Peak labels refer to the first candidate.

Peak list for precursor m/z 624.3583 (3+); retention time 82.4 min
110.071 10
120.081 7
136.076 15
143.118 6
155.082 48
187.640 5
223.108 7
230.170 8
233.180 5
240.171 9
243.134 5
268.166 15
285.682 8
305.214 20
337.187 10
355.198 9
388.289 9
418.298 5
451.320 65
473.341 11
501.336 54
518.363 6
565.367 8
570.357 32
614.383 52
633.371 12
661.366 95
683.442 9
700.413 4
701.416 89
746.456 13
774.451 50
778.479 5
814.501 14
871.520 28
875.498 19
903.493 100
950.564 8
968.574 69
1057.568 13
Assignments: 451.320: y1 +K(tmtpro); 614.383: y2 +Y; 701.416: y3 +S; 814.501: y4 +L; 871.520: y5 +G; 968.574: y6 +P; 501.336: b2 +(tmtpro)-PV; 661.366: b3 +C(cam); 774.451: b4 +L; 903.493: b5 +E; 1057.568: b7 +PG; 950.564: y6-H2O; 473.341: a2; 633.371: a3; 746.456: a4; 875.498: a5; 155.082: internal PG; 243.134: internal LE; 268.166: internal PGL; 355.198: internal PGLS; 136.076: imm. Y; 305.214: tag ion
Match: (tmtpro)-PVC(cam)LEPGLSYK(tmtpro) - 0.99
Mods: a TMTpro tag on the N-terminus, carbamidomethylation on C3 and a TMTpro tag on K11
Theoretical neutral mass: 1870.0520 Da
Share of listed intensity explained: 84%
Backbone bonds with an ion: 9 of 10
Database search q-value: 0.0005
From protein: Laminin subunit beta-2 (Lamb2, P15800)
Protein positions: 683-693
Measured neutral mass: 1870.053 Da
Residues whose order the peaks leave open: P1-V2

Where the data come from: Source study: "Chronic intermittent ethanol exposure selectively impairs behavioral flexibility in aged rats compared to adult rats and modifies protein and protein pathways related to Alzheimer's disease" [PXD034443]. Origin (species): Rattus norvegicus. Digestion protease: trypsin. The instrument in this experiment was Q Exactive HF.